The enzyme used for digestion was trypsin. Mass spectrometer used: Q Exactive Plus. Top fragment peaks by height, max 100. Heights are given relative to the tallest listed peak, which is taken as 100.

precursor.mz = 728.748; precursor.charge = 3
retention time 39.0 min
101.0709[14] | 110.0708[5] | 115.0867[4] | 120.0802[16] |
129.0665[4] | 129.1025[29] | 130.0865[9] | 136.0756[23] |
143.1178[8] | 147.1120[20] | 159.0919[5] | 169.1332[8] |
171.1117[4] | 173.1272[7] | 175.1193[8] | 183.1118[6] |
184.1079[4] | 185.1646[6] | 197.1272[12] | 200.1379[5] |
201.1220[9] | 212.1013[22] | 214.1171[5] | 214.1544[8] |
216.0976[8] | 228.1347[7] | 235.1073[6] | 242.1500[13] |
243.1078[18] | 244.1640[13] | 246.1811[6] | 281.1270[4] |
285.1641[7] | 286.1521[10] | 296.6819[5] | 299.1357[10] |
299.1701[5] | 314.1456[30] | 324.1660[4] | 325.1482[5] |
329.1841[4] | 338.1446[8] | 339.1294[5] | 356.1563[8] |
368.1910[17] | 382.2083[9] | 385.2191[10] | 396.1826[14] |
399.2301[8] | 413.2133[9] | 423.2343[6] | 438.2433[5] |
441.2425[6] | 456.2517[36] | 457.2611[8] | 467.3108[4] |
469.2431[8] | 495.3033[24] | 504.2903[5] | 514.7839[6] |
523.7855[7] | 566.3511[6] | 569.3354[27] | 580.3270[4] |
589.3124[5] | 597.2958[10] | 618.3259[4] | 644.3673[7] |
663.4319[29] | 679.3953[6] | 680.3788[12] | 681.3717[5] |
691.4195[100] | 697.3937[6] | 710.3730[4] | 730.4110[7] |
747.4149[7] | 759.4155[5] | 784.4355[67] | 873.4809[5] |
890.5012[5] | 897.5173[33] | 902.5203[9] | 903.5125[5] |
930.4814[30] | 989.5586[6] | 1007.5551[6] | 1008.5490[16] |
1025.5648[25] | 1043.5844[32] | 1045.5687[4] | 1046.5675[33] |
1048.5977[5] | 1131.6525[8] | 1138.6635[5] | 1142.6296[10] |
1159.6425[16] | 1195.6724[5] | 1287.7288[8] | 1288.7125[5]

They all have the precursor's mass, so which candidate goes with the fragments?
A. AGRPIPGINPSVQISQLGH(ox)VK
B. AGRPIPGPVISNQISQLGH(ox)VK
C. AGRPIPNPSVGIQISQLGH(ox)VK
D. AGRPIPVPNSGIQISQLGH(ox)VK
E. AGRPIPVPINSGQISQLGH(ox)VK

D, that is, AGRPIPVPNSGIQISQLGH(ox)VK.

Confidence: strong, 90%
Matched peaks: 691.4195 b7, 784.4355 y7, 456.2517 y4, 897.5173 y8, 1046.5675 b11, 129.1025 y1-H2O, 569.3354 y5, 1025.5648 y9, 495.3033 b5, 212.1013 internal PN, 147.1120 y1, 1159.6425 b12, 1008.5490 y9-NH3, 101.0709 a2, 242.1500 internal IQ, 680.3788 y6-NH3, 197.1272 internal PV, 299.1357 internal PNS, 597.2958 internal PNSGIQ, 1142.6296 b12-NH3, 201.1220 internal IS, 130.0865 y1-NH3, 902.5203 b9, 382.2083 y3-NH3, 214.1544 internal IQ-CO, 216.0976 internal SQ, 399.2301 y3, 1131.6525 a12, 1287.7288 b13, 356.1563 internal PNSG, 143.1178 internal GI-CO, 169.1332 internal PV-CO, 747.4149 y14^2, 173.1272 internal IS-CO, 644.3673 b13^2, 523.7855 b11^2, 285.1641 b3, 697.3937 y6, 1007.5551 y9-H2O, 989.5586 b10, 246.1811 y2, 423.2343 internal LGH(ox)V, 183.1118 internal IS-H2O, 514.7839 b11-H2O^2, 296.6819 b6^2, 1048.5977 y20-NH3^2, 1138.6635 y10, 438.2433 y4-H2O, 1195.6724 y11, 504.2903 y9-H2O^2, 110.0708 imm(H), 299.1701 internal GIQ, 324.1660 internal LGH(ox), 580.3270 b12^2, 171.1117 internal GI, 129.0665 b2, 184.1079 internal PN-CO